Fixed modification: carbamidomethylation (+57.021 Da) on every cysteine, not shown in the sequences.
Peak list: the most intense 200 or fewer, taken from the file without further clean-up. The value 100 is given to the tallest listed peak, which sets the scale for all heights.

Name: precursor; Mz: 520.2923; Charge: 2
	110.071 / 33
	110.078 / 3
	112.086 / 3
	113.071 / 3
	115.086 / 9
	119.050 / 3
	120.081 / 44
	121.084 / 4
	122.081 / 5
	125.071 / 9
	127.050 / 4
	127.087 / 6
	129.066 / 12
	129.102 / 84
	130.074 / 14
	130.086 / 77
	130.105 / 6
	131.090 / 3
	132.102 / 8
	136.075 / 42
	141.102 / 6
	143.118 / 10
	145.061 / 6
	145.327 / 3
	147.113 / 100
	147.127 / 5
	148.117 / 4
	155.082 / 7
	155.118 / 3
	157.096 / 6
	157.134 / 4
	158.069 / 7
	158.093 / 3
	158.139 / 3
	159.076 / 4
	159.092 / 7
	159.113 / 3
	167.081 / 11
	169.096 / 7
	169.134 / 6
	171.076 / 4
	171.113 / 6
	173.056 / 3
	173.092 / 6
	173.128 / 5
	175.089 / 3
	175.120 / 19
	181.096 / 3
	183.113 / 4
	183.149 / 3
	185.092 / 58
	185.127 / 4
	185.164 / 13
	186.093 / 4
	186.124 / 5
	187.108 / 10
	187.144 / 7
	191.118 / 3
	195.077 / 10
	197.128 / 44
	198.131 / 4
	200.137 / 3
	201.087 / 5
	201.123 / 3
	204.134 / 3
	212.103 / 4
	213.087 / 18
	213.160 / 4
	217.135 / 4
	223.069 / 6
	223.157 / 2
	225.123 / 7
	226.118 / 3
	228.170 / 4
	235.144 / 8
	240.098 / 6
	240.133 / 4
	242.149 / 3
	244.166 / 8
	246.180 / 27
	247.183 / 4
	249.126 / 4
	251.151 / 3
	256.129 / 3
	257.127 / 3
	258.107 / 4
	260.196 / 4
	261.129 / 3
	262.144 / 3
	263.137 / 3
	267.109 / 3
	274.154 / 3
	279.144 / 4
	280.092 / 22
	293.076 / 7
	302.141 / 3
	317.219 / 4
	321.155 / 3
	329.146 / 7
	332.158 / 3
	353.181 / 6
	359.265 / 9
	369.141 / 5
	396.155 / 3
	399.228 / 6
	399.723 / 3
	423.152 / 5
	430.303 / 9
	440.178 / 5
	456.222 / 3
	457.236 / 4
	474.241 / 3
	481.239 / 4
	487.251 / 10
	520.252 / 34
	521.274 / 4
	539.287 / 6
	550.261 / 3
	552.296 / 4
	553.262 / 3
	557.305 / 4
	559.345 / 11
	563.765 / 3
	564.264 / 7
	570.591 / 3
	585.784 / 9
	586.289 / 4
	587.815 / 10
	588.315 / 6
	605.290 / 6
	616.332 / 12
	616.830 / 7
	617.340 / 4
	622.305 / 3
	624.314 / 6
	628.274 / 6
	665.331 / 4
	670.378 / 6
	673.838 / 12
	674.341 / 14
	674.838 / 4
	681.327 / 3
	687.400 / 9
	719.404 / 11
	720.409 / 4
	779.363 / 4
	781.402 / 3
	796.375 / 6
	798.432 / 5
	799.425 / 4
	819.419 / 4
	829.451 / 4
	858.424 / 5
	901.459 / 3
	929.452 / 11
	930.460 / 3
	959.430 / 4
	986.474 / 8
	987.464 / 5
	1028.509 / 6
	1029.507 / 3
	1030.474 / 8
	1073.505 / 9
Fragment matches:
y1 147.11
y2 246.18
y3 359.27
y4 430.30
y5 559.35
y6 687.40
b2 225.12
b3 353.18
b4 481.24
y1-H2O 129.10
y1-NH3 130.09
y2-H2O 228.17
y6-NH3 670.38
y7-NH3 798.43
y7-H2O++ 399.23
y7-NH3++ 399.72
a2 197.13
QEA internal 329.15
y1-H2O 13C 130.11
y1-NH3 13C 131.09
y1 13C 148.12
a2 13C 198.13
y2 13C 247.18
Best hit: (-17.03)-QIQQEALVK
Match probability: 99%
Modified residues: cyclisation to pyroglutamate on the N-terminus
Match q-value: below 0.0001
Observed mass: 1038.570 Da
Order not shown by the fragments: Q1-I2

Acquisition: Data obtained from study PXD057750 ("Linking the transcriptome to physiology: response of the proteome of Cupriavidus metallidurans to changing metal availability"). organism=Cupriavidus metallidurans CH34. Conditions of this sample: medium: Tris-buffered mineral salt medium with sodium gluconate. Enzyme: trypsin. Acquired on Orbitrap Exploris 480 with HCD.